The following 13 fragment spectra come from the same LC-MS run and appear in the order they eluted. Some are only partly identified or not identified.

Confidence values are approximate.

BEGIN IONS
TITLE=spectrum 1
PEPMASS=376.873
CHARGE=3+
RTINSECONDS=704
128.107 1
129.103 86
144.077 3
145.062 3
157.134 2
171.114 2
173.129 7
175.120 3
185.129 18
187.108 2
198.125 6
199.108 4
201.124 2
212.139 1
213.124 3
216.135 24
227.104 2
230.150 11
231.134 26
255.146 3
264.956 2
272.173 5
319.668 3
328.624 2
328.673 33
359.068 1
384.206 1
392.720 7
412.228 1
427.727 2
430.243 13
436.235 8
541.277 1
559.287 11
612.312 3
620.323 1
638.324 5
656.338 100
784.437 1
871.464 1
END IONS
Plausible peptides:
- EKSKSP(+15.99)SPPR	tentative
- EKSKSPSP(+15.99)PR	speculative
The doubt is over which residue is modified.
Explained peaks, assuming the first:
ion	m/z
y6	656.338
y6^2	328.673
KS internal	216.135
a2	230.150
y8^2	436.235
y7^2	392.720
KS-H2O internal	198.125
y6-H2O	638.324
y2	272.173
y2-NH3	255.146
y6-H2O^2	319.668
y1	175.120
y8-NH3^2	427.727
y8	871.464
y7-NH3^2	384.206
y7	784.437

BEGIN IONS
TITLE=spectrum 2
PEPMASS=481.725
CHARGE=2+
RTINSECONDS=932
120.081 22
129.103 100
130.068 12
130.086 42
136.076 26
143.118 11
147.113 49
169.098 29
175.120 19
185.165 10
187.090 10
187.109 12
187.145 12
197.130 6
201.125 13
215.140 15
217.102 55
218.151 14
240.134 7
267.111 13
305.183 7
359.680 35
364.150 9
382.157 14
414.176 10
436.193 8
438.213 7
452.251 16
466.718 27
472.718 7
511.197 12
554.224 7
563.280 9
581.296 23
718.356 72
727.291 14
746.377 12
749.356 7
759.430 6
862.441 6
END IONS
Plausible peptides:
- (+26.02)-SMHEFSAK	good
Explained peaks:
ion	m/z
y1-H2O	129.103
y6	718.356
a2	217.102
y1	147.113
y1-NH3	130.086
y6^2	359.680
y5	581.296
imm. F	120.081
y4	452.251
b3	382.157
b6-H2O	727.291
y2	218.151
HE internal	267.111
y2-NH3	201.125
b4	511.197
HEF internal	414.176
b3-H2O	364.150
y5-H2O	563.280
y3	305.183
p-H2O^2	472.718

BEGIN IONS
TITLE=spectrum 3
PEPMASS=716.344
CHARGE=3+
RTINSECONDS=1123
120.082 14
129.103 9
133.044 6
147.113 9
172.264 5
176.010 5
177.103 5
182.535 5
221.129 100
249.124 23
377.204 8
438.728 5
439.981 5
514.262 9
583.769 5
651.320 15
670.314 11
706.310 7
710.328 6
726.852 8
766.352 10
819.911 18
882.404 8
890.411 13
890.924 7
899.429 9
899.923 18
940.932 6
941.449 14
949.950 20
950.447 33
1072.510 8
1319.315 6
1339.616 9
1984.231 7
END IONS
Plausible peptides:
- TFTC(+57.02)SVLHEGLHNHHTEK	good
Explained peaks:
ion	m/z
a2	221.129
y16^2 iso1	950.447
b2	249.124
y16^2	949.950
y15^2 iso1	899.923
y5	651.320
imm. F	120.082
y15^2	899.429
y1-H2O	129.103
y4	514.262
y1	147.113
y3	377.204
imm. C(cam)	133.044

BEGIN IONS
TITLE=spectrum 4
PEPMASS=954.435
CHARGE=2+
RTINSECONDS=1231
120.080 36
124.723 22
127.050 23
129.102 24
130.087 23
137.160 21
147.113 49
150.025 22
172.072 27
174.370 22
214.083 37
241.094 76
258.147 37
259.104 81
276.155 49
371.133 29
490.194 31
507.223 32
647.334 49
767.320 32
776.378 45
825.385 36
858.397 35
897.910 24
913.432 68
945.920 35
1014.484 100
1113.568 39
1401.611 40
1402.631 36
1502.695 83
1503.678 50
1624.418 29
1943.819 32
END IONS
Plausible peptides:
- (+57.02)-NSFTC(+57.02)QVTHEGNTVEK	good
Explained peaks:
ion	m/z
y9	1014.484
y13	1502.695
b2	259.104
b2-H2O	241.094
y8	913.432
y6	647.334
y1	147.113
y2	276.155
y7	776.378
y10	1113.568
y2-H2O	258.147
imm. F	120.080
y14^2	825.385
p-NH3^2	945.920
b4	507.223
b13^2	767.320
b4-NH3	490.194
b1	172.072
y1-H2O	129.102
y1-NH3	130.087

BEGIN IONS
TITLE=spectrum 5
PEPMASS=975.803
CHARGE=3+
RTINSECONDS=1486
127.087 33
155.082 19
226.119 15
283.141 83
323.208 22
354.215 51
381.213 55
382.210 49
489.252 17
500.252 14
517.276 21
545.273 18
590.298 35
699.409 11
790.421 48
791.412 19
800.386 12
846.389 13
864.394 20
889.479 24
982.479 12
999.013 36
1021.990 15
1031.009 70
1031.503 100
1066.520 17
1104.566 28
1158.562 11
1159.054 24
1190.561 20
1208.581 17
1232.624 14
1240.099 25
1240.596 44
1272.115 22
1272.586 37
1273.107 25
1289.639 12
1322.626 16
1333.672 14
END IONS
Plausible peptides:
- RSHQHMSPLAAQEMSVRMSNLENDR at M+1	tentative
Explained peaks:
ion	m/z
y18^2 iso1	1031.503
y18^2	1031.009
y22^2	1272.586
b7	864.394
y21^2	1208.581
y18-H2O^2	1021.990
b15^2	846.389
y17^2	982.479

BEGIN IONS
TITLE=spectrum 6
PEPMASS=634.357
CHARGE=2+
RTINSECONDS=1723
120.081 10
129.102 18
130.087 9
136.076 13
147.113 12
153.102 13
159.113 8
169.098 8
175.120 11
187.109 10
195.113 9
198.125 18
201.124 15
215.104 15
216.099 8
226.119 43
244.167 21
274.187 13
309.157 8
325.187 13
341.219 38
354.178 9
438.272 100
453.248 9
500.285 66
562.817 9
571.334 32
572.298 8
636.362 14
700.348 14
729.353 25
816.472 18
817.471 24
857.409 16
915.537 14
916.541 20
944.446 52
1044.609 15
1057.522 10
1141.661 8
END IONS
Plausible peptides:
- (+57.02)-APQVYTIPPPK	fair
Explained peaks:
ion	m/z
y4	438.272
b2	226.119
y3	341.219
y2	244.167
y1-H2O	129.102
a2	198.125
PQV internal	325.187
imm. Y	136.076
y1	147.113
b4	453.248
y1-NH3	130.087
b3	354.178

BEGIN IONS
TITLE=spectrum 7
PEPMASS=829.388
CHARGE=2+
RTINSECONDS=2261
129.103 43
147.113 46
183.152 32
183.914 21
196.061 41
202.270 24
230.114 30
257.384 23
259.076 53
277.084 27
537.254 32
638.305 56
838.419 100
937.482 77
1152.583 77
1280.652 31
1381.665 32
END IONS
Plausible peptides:
- EM(+15.99)TQSQVSITC(+57.02)MVK	firm
Explained peaks:
ion	m/z
y7	838.419
y8	937.482
y10	1152.583
y5	638.305
b2-H2O	259.076
y1	147.113
y1-H2O	129.103
y4	537.254
y12	1381.665
y11	1280.652
TQ internal	230.114
b2	277.084

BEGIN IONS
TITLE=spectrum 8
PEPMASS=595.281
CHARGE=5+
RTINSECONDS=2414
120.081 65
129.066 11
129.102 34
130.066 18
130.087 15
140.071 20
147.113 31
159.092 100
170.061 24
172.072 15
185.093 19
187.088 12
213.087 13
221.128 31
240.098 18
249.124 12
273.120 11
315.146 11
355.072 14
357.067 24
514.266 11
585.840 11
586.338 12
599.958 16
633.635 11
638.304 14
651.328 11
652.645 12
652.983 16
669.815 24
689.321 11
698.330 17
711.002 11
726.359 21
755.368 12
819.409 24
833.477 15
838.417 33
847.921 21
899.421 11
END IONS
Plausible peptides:
- ETWQQGNT(-18.01)FTC(+57.02)SVLHEGLHNHHTEK	speculative
- ETWQQGNTFT(-18.01)C(+57.02)SVLHEGLHNHHTEK	speculative
- ET(-18.01)WQQGNTFTC(+57.02)SVLHEGLHNHHTEK	speculative
The doubt is over which residue is modified.
Explained peaks, assuming the first:
ion	m/z
imm. W	159.092
imm. F	120.081
y1-H2O	129.102
y1	147.113
y11^2	669.815
y14^2	819.409
y12^2	726.359
y2-NH3^2	130.066
y15^3	599.958
GN internal	172.072
y1-NH3	130.087
b2-H2O	213.087
y4-NH3^2	249.124
WQ internal	315.146
y15^2	899.421
y16^3	633.635
y5	651.328
y4	514.266

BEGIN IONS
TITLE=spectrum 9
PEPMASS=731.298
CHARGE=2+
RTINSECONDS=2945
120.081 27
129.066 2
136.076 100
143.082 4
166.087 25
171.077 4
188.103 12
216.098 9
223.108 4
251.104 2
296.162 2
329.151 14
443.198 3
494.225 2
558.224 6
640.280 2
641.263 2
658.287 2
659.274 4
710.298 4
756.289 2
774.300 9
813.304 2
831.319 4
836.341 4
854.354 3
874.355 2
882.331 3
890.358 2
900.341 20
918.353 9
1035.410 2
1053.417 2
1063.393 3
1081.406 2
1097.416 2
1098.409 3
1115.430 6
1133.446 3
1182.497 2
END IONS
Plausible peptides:
- NTPPTM(+15.99)DTDGSYF	good
Explained peaks:
ion	m/z
imm. Y	136.076
imm. F	120.081
y1	166.087
y2	329.151
a2	188.103
b2	216.098
PPTM(+15.99)D internal	558.224
b11-H2O	1115.430
SY-CO internal	223.108
PPTM(+15.99)DT internal	659.274
PPTM(+15.99) internal	443.198
b11	1133.446
TPP internal	296.162
b6-NH3	641.263
b6	658.287
b7-NH3	756.289
b5-NH3	494.225
y11-CH4SO	1182.497
b8	874.355
b6-H2O	640.280
SY internal	251.104

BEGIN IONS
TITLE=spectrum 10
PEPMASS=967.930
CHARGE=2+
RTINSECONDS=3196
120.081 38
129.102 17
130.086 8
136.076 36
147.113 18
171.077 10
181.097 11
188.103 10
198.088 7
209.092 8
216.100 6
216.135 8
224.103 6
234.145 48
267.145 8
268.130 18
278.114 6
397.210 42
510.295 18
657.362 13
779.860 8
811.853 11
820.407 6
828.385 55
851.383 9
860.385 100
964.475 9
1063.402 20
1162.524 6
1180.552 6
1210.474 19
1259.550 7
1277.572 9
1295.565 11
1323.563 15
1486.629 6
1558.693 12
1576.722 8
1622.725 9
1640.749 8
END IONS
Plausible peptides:
- NTPPTM(+15.99)D(-18.01)TDGSYFLYSK	tentative
- NTPPT(-18.01)M(+15.99)DTDGSYFLYSK	speculative
The doubt is over which residue is modified.
Explained peaks, assuming the first:
ion	m/z
y15^2	860.385
y15-CH4SO^2	828.385
y2	234.145
y3	397.210
imm. F	120.081
imm. Y	136.076
y1	147.113
y4	510.295
y1-H2O	129.102
y5	657.362
y14^2	811.853
a2	188.103
y14	1622.725
y11	1277.572
y15-H2O^2	851.383
y8	964.475
y2-H2O	216.135
y14-CH4SO^2	779.860
y1-NH3	130.086
y11-H2O	1259.550
b2-H2O	198.088
b2	216.100
y10	1180.552

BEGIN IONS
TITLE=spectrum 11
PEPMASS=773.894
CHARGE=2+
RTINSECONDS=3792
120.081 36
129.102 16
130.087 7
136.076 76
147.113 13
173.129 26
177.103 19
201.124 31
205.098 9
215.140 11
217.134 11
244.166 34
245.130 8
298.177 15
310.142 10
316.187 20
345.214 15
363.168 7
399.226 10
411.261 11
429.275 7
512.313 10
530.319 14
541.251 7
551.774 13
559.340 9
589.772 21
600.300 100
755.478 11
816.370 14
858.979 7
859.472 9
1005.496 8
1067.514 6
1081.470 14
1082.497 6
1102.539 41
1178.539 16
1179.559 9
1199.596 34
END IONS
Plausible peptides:
- TVFPPSTEELQGNK	good
Explained peaks:
ion	m/z
y11^2	600.300
y10	1102.539
imm. F	120.081
y11	1199.596
b2	201.124
a2	173.129
y1-H2O	129.102
y10^2	551.774
y1	147.113
FP-CO internal	217.134
FP internal	245.130
y1-NH3	130.087

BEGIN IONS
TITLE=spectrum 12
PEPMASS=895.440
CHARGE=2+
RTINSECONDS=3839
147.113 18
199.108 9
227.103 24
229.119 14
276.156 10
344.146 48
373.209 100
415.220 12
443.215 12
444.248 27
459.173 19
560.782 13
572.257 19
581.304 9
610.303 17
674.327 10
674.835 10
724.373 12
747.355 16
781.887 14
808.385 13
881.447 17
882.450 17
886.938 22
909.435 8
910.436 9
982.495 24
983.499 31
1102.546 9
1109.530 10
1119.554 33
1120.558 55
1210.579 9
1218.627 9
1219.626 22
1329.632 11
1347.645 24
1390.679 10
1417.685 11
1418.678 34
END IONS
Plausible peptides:
- IDDVEVHTAQTHAPEK	firm
Explained peaks:
ion	m/z
y3	373.209
b3	344.146
y10	1119.554
y4	444.248
y9	982.495
PE internal	227.103
DDVE internal	459.173
b5	572.257
y1	147.113
y8 iso1	882.450
y8	881.447
b2	229.119
b7	808.385
b4	443.215
a4	415.220
b13	1417.685
y2	276.156
y11	1218.627
b8 iso1	910.436
y5	581.304
PE-CO internal	199.108
b8	909.435

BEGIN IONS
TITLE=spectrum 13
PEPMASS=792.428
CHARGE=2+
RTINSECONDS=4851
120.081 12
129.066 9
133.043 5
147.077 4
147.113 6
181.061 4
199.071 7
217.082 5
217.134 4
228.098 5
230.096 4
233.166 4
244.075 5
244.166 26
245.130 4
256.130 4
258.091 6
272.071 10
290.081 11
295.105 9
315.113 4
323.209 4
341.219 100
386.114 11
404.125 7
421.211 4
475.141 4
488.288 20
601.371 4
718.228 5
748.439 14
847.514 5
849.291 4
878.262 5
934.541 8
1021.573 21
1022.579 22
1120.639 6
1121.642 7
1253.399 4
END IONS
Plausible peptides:
- IYGEPQTVLQNPPK	tentative
Explained peaks:
ion	m/z
y3	341.219
y2	244.166
y10	1121.642
y1	147.113
y3-H2O	323.209

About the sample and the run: Origin (species): Homo sapiens. The study identifies proteins that interact with GPX4. A375 and 293T cells were infected with lentivirus encoding Flag-GPX4 or empty vector, and Flag-tagged complexes were enriched with anti-Flag magnetic beads and analysed by LC-MS/MS, with the empty vector as pull-down control in each cell line. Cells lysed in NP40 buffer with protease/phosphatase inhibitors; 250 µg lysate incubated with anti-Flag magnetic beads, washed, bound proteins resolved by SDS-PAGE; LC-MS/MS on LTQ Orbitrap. Recorded for this sample: strain: A375; material: cell lysate; genotype: overexpression of Flag-GPX4; extract: anti-Flag immunoprecipitation. Digestion was done with trypsin. MS/MS on LTQ Orbitrap, fragmentation by HCD.